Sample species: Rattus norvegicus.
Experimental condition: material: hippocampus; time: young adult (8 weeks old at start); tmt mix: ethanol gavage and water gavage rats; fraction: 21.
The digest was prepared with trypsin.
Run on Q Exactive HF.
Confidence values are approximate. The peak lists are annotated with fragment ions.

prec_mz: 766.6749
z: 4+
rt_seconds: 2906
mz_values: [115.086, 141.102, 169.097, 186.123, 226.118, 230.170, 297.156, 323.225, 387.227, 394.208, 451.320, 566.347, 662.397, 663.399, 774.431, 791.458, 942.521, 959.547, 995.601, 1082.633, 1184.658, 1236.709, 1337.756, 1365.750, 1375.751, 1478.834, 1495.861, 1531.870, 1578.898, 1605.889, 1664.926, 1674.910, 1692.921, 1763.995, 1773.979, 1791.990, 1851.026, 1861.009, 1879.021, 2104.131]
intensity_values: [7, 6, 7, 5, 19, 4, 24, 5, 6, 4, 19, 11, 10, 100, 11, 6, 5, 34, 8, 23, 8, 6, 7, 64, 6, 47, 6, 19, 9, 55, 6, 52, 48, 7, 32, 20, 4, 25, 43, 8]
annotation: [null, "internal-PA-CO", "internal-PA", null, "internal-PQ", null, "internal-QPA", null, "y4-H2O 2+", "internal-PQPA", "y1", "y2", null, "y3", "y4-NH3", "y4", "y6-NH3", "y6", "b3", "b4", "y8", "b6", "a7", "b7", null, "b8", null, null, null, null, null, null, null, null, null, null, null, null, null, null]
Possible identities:
  [TMTpro]-K[TMTpro]EESPGELQSVSPQPAQPDK[TMTpro] [almost certain]
Mods: a TMTpro tag on the N-terminus, a TMTpro tag on K1 and a TMTpro tag on K20 | Formula: C115[13C]21H222N28[15N]6O44 | Error: -0.0 ppm | Intensity explained: 53% | Cleavages seen: 11 of 19 | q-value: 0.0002 | Protein: GPRIN family member 3 (Gprin3, A0ABK0LZG4) | Position in protein: 71-90 | Measured neutral mass: 3062.670 Da | Order not shown by the fragments: K1-E3, P5-G6, Q9-S12, P13-Q14, P15-A16